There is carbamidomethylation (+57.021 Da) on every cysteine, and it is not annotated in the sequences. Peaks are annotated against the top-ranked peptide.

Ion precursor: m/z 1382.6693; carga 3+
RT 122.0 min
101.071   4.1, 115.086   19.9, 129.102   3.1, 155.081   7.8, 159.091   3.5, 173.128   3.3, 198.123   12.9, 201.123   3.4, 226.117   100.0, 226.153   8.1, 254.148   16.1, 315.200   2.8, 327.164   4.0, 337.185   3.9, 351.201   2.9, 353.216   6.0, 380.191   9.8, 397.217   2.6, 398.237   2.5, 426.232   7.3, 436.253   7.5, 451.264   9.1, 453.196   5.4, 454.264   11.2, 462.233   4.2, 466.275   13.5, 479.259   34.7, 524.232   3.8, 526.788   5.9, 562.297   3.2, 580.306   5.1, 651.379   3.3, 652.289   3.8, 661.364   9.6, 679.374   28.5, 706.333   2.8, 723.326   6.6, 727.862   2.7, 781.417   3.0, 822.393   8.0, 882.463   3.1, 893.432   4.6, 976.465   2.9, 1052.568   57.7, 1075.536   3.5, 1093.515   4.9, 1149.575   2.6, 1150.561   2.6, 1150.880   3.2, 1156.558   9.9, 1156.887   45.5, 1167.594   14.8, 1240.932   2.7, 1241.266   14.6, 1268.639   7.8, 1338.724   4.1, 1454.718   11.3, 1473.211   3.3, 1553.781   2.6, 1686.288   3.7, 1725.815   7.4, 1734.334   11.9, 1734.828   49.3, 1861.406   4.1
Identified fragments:
101.07  imm(Q)
129.10  y1-18
159.09  imm(W)
173.13  a2
201.12  b2
254.15  int(PGV)
327.16  int(TPQ)
351.20  int(PGVP)
380.19  int(PQPG)
398.24  a4
426.23  b4
453.20  int(PPEE)
466.28  y3
479.26  int(PQPGV)
524.23  int(PPEEA)
526.79  y9^2+
562.30  b6-18
580.31  b6
651.38  a7
661.36  b7-18
679.37  b7
727.86  y12^2+
781.42  y6
882.46  y7
1052.57  y9
1149.58  y10-18
1150.56  y10-17
1167.59  y10
1268.64  y11
1454.72  y12
1553.78  y13
1725.82  y33-17^2+
1734.33  y33^2+
Sequences that fit:
- VTPQPGVPPEEAGAAVAAESSTGTWTTVWTDGLTSLDRYK	90%
Mods: none | Share of listed intensity explained: 45% | Stretches of unproven order: V1-T2, P3-Q4, P5-G6, P8-T27, G32-L33, S35-D37, R38-K40

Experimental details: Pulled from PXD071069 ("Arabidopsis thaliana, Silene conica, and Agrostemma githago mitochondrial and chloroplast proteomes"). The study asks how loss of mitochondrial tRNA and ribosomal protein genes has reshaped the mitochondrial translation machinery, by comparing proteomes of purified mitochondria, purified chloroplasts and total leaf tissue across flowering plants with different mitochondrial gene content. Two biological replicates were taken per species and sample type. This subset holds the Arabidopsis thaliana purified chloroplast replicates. Experimental condition: organism: Arabidopsis thaliana; strain: Col-0; material: purified chloroplasts from rosette leaves; time: about 9 weeks after sowing; medium: potting mix, short day (10 h light); extract: PreOmics iST lysis, S-trap tryptic digest. Proteins were digested with trypsin. Recorded with HCD fragmentation (instrument: Q Exactive HF).